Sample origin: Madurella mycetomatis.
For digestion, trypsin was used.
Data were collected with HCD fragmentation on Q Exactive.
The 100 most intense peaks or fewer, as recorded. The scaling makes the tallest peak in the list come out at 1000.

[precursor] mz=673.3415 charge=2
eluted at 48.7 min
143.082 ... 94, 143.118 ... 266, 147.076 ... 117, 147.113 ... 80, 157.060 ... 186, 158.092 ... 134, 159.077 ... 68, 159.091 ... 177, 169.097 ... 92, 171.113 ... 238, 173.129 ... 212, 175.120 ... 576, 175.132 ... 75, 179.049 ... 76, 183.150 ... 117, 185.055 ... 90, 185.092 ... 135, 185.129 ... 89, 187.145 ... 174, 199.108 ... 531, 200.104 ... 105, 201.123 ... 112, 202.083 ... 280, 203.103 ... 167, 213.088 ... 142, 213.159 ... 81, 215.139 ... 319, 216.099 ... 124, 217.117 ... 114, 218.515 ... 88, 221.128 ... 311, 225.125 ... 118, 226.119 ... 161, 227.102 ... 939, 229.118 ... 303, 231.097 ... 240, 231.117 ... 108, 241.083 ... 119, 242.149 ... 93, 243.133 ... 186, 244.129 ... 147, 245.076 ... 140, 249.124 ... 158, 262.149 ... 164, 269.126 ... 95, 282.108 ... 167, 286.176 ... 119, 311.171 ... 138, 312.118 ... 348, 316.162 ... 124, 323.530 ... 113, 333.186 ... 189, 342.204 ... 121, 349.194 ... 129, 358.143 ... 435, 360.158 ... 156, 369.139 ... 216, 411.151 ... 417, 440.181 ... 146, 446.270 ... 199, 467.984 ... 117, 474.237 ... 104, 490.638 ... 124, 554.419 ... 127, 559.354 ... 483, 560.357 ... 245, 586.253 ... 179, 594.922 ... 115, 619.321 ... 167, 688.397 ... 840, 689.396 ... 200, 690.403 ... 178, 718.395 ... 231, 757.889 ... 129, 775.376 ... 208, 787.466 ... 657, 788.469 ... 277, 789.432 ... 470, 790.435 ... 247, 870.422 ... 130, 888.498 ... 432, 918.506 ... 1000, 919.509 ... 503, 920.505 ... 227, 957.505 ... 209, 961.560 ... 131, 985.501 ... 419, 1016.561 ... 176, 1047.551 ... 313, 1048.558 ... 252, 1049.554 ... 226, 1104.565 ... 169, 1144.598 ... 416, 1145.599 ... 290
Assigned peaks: 158.092 y_1-NH3, 175.120 y_1, 185.055 b_2-NH3, 202.083 b_2, 262.149 y_2, 282.108 b_3-NH3, 316.162 y_3-NH3, 333.186 y_3, 342.204 int(VEL), 358.143 int(PEM), 360.158 int(EMV), 411.151 b_4-NH3, 446.270 y_4, 559.354 y_5, 560.357 y_5 isotope, 586.253 int(PEMVE), 688.397 y_6, 689.396 y_6 isotope, 690.403 y_6 2nd isotope, 787.466 y_7, 788.469 y_7 isotope, 918.506 y_8, 919.509 y_8 isotope, 920.505 y_8 2nd isotope, 1047.551 y_9, 1048.558 y_9 isotope, 1049.554 y_9 2nd isotope, 1144.598 y_10, 1145.599 y_10 isotope
Peptide: SNPEMVELIASR (99%)
Elemental formula: C56H96N16O20S | Error: -1.7 ppm | Intensity explained: 44% | Bonds covered: 10 of 11 | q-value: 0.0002 | Organism: Madurella mycetomatis | Measured neutral mass: 1344.668 Da | Residues the ladder does not order: S1-N2